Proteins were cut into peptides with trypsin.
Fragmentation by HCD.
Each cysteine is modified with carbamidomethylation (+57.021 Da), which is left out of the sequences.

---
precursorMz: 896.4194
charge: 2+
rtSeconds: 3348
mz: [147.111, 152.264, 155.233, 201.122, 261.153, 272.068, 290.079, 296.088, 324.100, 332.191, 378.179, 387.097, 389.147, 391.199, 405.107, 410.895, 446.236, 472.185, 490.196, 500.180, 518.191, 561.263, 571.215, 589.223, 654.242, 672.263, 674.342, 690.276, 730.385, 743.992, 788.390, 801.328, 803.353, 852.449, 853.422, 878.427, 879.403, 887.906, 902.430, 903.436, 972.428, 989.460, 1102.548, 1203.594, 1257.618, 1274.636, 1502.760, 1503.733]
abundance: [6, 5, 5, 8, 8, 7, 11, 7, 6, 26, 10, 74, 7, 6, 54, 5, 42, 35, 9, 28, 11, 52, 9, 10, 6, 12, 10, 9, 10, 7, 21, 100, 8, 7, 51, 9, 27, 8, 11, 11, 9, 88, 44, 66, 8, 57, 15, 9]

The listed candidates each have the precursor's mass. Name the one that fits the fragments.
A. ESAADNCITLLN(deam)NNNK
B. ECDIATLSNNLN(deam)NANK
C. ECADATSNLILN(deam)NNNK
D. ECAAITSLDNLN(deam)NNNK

Option B.

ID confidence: good, 85%
Peaks accounted for: y9+ 989.460; b3-H2O+ 387.097; y11+ 1203.594; y12+ 1274.636; b3+ 405.107; y5+ 561.263; y10+ 1102.548; y4+ 446.236; b4-H2O+ 500.180; y3+ 332.191; y7+ 788.390; y14+ 1502.760; b6-H2O+ 672.263; y8+ isotope 903.436; b2+ 290.079; y8+ 902.430; b4+ 518.191; y6+ 674.342; b5+ 589.223; b5-H2O+ 571.215; b6+ 690.276; y9-NH3+ 972.428; a4+ 490.196; y2+ 261.153; y12-NH3+ 1257.618; internal LS 201.122; precursor-NH3++ 887.906; b7+ 803.353; b2-H2O+ 272.068; internal CDI 389.147; y1+ 147.111